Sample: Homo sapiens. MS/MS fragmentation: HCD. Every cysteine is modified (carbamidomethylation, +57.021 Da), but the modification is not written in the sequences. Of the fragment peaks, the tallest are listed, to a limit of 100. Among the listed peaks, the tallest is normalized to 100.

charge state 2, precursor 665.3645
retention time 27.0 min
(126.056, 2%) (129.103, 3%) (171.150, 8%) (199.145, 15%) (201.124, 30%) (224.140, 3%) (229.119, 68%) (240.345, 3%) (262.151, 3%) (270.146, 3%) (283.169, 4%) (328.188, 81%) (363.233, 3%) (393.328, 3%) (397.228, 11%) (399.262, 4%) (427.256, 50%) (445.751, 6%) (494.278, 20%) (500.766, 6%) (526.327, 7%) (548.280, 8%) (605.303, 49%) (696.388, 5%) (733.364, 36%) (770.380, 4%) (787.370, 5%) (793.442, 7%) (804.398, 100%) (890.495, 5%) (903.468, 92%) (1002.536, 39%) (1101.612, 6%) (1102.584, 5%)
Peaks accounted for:
* 171.150 = internal-VV-CO
* 199.145 = internal-VV
* 201.124 = a2
* 229.119 = b2
* 262.151 = y2
* 328.188 = b3
* 399.262 = a4
* 427.256 = b4
* 526.327 = b5
* 548.280 = y5
* 605.303 = y6
* 733.364 = y7
* 787.370 = y8-NH3
* 804.398 = y8
* 903.468 = y9
* 1002.536 = y10
* 1101.612 = y11
First choice: DIVVVAQGSQASR 99%
Mods: none
Formula: C55H96N18O20
Theoretical neutral mass: 1328.7048 Da
Precursor mass error: +7.2 ppm
Protein match: BLOC-1-related complex subunit 5 (BORCS5, Q969J3)
Species: Homo sapiens
Measured neutral mass: 1328.714 Da